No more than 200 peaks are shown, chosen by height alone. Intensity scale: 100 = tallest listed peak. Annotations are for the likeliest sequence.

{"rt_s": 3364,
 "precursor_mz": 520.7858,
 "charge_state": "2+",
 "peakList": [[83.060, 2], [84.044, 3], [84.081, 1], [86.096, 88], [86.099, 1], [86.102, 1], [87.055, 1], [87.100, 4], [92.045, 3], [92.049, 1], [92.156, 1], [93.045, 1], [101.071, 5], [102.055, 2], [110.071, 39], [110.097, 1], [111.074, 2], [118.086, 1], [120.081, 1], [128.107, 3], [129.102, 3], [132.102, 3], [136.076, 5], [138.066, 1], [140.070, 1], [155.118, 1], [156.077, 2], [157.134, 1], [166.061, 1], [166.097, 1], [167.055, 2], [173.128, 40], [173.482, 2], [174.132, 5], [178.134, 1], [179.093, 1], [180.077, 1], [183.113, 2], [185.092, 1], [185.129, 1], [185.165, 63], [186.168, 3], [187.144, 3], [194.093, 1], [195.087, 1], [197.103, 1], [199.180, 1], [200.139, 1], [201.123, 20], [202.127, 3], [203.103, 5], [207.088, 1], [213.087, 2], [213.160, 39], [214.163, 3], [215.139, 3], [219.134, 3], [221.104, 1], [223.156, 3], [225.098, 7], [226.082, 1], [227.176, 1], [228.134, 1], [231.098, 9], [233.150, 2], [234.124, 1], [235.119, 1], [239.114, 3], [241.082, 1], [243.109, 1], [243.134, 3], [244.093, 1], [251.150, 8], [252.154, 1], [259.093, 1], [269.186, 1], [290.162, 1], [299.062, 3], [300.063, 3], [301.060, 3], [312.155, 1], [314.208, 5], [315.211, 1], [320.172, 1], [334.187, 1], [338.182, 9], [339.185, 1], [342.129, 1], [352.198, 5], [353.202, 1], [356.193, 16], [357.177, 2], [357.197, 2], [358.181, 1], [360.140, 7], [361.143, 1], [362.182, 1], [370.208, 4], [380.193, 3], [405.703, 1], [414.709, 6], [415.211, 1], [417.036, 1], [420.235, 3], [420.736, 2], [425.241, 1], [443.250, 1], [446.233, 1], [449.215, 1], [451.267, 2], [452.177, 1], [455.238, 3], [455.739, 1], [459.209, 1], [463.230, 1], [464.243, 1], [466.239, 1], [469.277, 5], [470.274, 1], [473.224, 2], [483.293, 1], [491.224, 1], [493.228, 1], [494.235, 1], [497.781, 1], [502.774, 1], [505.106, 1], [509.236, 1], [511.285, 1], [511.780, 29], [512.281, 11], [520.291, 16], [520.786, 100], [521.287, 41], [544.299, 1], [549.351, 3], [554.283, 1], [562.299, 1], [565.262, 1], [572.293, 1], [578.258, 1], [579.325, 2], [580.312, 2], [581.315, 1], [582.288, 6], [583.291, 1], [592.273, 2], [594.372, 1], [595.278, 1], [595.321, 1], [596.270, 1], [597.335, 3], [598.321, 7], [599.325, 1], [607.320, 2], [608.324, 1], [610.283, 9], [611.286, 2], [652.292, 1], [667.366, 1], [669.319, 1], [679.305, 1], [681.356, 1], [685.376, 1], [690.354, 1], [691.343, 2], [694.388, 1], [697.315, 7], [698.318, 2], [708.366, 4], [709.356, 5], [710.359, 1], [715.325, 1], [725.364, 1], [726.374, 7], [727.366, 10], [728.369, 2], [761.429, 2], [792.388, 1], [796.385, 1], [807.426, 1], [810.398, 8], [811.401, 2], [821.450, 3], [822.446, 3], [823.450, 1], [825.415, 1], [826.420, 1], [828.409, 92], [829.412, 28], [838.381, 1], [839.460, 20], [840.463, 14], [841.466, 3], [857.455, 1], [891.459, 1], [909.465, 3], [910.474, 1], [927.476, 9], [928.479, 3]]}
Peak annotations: 132.102 (y1 +L), 219.134 (y2 +S), 356.193 (y3 +H), 469.277 (y4 +L), 598.321 (y5 +E), 727.366 (y6 +E), 828.409 (y7 +T), 414.709 (y7(2+)), 927.476 (y8 +V), 464.243 (y8(2+)), 213.160 (b2 +IV), 314.208 (b3 +T), 443.250 (b4 +E), 572.293 (b5 +E), 685.376 (b6 +L), 909.465 (b8 +HS), 455.238 (b8(2+)), 201.123 (y2-H2O), 338.182 (y3-H2O), 451.267 (y4-H2O), 580.312 (y5-H2O), 709.356 (y6-H2O), 810.398 (y7-H2O), 405.703 (y7-H2O(2+)), 425.241 (b4-H2O), 554.283 (b5-H2O), 667.366 (b6-H2O), 891.459 (b8-H2O), 446.233 (b8-H2O(2+)), 185.165 (a2), 544.299 (a5), 511.780 (parent-H2O(2+)), 520.786 (parent(2+)), 197.103 (int. HS-CO), 203.103 (int. TE-CO), 207.088 (int. HS-H2O), 213.087 (int. TE-H2O), 215.139 (int. EL-CO), 223.156 (int. LH-CO), 225.098 (int. HS), 231.098 (int. TE), 241.082 (int. EE-H2O), 243.134 (int. EL), 251.150 (int. LH), 259.093 (int. EE), 342.129 (int. TEE-H2O), 360.140 (int. TEE), 362.182 (int. ELH-H2O), 380.193 (int. ELH), 459.209 (int. VTEE), 473.224 (int. TEEL), 509.236 (int. EELH), 84.044 (immonium E-H2O), 86.096 (immonium L/I), 102.055 (immonium E), 110.071 (immonium H), 111.074 (immonium H+i), 186.168 (a2+i), 202.127 (y2-H2O+i), 214.163 (b2+i), 252.154 (int. LH+i), 315.211 (b3+i), 339.185 (y3-H2O+i), 357.197 (y3+i), 361.143 (int. TEE+i), 415.211 (y7(2+)+i), 455.739 (b8(2+)+i), 512.281 (parent-H2O(2+)+i), 521.287 (parent(2+)+i), 581.315 (y5-H2O+i), 599.325 (y5+i), 710.359 (y6-H2O+i), 728.369 (y6+i), 811.401 (y7-H2O+i), 829.412 (y7+i), 910.474 (b8+i), 928.479 (y8+i)
Proposed peptides:
1. IVTEELHSL, probability 99%
PTMs: none; Molecular formula: C46H77N11O16; Calculated mass: 1039.5550 Da; Precursor mass error: +2.0 ppm; Intensity explained: 72%; Cleavages seen: 8 of 8; Protein: Signal transducer and activator of transcription 1-alpha/beta (STAT1, P42224); Organism: Homo sapiens; Neutral mass: 1039.557 Da
Probable second peptide in the scan: TVIENIHTI, charge 2, m/z 520.29; its peaks: 233.150 (y2), 370.208 (y3), 483.293 (y4), 597.335 (y5), 726.374 (y6), 839.460 (y7)

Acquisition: This one is from Homo sapiens. Conditions of this sample: run type: fraction series; strain: SK-N-MC expressing HLA-A*02:01; material: cells; health: Ewing sarcoma; treatment: interferon gamma; dose: 100 IU/mL; time: 24 h; extract: HLA class I peptides (bb7.2 immunoprecipitation); fraction: 9. Protease: none. Mass spectrometer Orbitrap Fusion, fragmentation HCD.